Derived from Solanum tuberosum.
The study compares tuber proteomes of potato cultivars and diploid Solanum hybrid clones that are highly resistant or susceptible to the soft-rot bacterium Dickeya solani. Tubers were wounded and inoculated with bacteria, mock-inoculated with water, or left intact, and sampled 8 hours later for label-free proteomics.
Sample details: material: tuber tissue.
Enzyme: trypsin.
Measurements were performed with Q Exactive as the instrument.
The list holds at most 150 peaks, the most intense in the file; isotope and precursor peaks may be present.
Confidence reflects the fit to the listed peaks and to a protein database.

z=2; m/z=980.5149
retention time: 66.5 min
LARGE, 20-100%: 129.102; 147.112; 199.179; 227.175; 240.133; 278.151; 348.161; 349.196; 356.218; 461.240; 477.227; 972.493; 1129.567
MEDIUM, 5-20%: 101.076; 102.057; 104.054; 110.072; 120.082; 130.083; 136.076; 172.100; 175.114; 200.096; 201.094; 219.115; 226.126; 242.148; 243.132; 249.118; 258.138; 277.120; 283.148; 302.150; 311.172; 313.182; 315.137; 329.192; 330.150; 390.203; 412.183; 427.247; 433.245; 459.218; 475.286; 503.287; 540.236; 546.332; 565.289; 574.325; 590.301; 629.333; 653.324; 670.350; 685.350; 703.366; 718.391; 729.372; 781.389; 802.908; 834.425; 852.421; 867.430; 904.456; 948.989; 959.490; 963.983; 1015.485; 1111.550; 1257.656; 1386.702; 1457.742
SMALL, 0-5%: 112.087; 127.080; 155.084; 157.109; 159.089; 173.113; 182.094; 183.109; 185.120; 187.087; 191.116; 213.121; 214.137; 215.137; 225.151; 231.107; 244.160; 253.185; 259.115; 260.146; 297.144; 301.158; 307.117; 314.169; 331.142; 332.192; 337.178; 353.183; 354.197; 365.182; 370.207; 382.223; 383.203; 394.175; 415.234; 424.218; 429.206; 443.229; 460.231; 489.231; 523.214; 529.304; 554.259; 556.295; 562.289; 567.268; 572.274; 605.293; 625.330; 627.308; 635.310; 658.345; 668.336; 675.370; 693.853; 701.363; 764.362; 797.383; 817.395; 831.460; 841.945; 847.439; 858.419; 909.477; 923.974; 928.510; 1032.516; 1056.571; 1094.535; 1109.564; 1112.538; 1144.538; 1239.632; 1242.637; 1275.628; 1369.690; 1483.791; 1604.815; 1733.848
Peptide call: IIEFAEKPQGEQLQAMK (prob. 99%)
Mods: none | Chemical formula: C87H142N22O27S | Monoisotopic mass: 1959.0135 Da | Precursor error: +0.9 ppm | Share of listed intensity explained: 55% | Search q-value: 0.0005 | Order not shown by the fragments: Q12-L13, Q14-A15
Labelled peaks: 147.112 [y1] | 278.151 [y2] | 718.391 [y6] | 847.439 [y7] | 904.456 [y8] | 1032.516 [y9] | 1129.567 [y10] | 565.289 [y10^2] | 1257.656 [y11] | 629.333 [y11^2] | 1386.702 [y12] | 693.853 [y12^2] | 1457.742 [y13] | 729.372 [y13^2] | 1604.815 [y14] | 802.908 [y14^2] | 1733.848 [y15] | 867.430 [y15^2] | 923.974 [y16^2] | 227.175 [b2] | 356.218 [b3] | 503.287 [b4] | 574.325 [b5] | 703.366 [b6] | 831.460 [b7] | 928.510 [b8] | 1056.571 [b9] | 1242.637 [b11] | 1483.791 [b13] | 841.945 [b15^2] | 129.102 [y1-18] | 701.363 [y6-17] | 1015.485 [y9-17] | 1111.550 [y10-18] | 1112.538 [y10-17] | 1369.690 [y12-17] | 858.419 [y15-18^2] | 685.350 [b6-18] | 199.179 [a2] | 546.332 [a5] | 675.370 [a6] | 191.116 [internal FA-28] | 215.137 [internal IE-28] | 219.115 [internal FA] | 242.148 [internal QL] | 243.132 [internal IE] | 277.120 [internal EF] | 331.142 [internal QAM] | 370.207 [internal QLQ] | 390.203 [internal IEF] | 412.183 [internal PQGE] | 461.240 [internal IEFA] | 653.324 [internal PQGEQL] | 104.054 [M immonium] | 120.082 [F immonium]